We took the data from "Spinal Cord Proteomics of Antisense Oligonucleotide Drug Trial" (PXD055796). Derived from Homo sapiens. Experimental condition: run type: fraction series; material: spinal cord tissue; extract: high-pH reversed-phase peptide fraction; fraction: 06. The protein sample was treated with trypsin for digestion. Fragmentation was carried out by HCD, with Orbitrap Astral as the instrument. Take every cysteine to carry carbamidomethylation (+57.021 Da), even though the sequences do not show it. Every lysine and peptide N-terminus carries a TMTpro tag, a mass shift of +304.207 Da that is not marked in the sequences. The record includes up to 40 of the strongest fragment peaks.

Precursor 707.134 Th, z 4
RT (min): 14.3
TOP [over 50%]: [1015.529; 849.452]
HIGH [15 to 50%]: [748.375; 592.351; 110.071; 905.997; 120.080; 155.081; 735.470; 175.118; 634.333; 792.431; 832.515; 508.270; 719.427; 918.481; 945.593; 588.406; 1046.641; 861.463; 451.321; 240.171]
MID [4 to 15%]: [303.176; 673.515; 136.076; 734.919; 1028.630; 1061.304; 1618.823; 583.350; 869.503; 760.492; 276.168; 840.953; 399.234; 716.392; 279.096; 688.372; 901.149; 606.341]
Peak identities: 1015.529 y(9), 849.452 b(13) 2+, 748.375 y(6), 592.351 b(8) 2+, 110.071 imm H, 905.997 b(14) 2+, 155.081 internal PG, 175.118 y(1), 634.333 y(5), 792.431 b(12) 2+, 832.515 b(5), 508.270 y(9) 2+, 719.427 b(4), 918.481 y(8), 945.593 b(6), 1046.641 b(7), 861.463 y(7), 303.176 y(2), 734.919 b(11) 2+, 1028.630 b(7)-H2O, 583.350 b(8)-H2O 2+, 399.234 y(3)-NH3, 606.341 b(3)
Likeliest peptide: VDSILLTHIGDDNLPGINSMLQR (prob. 99%)
Modifications: only the fixed ones
From protein: Microtubule-associated protein 1B (MAP1B, P46821)
Order not fixed by the main ion series: V1-S3, I9-D11, S19-L21